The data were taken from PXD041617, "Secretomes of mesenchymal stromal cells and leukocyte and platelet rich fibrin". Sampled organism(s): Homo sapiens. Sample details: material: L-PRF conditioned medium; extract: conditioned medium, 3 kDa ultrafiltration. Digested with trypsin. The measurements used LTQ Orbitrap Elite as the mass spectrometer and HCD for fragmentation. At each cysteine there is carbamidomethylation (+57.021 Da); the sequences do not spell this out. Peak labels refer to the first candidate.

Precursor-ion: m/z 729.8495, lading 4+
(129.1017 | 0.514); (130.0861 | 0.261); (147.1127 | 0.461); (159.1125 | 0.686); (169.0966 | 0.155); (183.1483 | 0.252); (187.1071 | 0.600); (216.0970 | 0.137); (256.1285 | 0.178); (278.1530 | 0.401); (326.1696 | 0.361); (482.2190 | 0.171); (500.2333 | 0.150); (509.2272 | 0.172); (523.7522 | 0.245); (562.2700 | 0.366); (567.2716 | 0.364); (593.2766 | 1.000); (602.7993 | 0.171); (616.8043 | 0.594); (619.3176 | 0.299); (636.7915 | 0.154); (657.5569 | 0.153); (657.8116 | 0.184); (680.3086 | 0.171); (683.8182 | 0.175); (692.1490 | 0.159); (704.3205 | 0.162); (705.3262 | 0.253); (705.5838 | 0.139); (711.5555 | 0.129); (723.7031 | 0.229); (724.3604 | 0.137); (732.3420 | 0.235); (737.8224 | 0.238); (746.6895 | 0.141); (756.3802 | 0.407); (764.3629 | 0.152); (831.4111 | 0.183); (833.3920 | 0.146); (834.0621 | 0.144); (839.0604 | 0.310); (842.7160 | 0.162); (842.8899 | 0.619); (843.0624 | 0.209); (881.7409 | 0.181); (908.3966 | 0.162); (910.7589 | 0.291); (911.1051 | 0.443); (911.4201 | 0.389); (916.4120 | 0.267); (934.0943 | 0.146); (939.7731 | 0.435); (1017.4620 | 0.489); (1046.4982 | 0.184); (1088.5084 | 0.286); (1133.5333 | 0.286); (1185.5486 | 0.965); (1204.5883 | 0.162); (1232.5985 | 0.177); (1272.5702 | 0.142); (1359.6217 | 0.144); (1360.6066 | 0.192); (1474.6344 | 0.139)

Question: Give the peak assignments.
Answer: 147.1127 y1 +K, 278.1530 y2 +M, 619.3176 y5 +NNI, 756.3802 y6 +H, 916.4120 y7 +C, 1017.4620 y8 +T, 509.2272 y8^2+, 1088.5084 y9 +A, 1185.5486 y10 +P, 593.2766 y10^2+, 1272.5702 y11 +S, 636.7915 y11^2+, 1359.6217 y12 +S, 680.3086 y12^2+, 1474.6344 y13 +D, 737.8224 y13^2+, 842.8899 y15^2+ +PL, 562.2700 y15^3+, 723.7031 y19^3+, 839.0604 y22^3+ +CAD, 881.7409 y23^3+ +Q, 910.7589 y24^3+ +S, 939.7731 y25^3+ +S, 187.1071 b2 +VS, 1133.5333 b10, 567.2716 b10^2+, 1232.5985 b11 +V, 616.8043 b11^2+, 842.7160 b23^3+, 129.1017 y1-H2O, 130.0861 y1-NH3, 500.2333 y8-H2O^2+, 169.0966 b2-H2O, 256.1285 b3-H2O, 159.1125 a2, 216.0970 internal-SQ, 326.1696 internal-PLD

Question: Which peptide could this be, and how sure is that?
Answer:
  VSSQCADTRKVPLDSSPATCHNNIMK (99%)

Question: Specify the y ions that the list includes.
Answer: y1, y2, y5, y6, y7, y8, y9, y10, y11, y12, y13, y15, y19, y22, y23, y24 and y25.

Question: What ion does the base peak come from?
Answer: That peak, m/z 593.2766, is y10^2+: the last 10 residues (PATCHNNIMK), charge 2+.

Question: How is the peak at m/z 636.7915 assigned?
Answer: That peak, m/z 636.7915, is y11^2+: the last 11 residues (SPATCHNNIMK), charge 2+.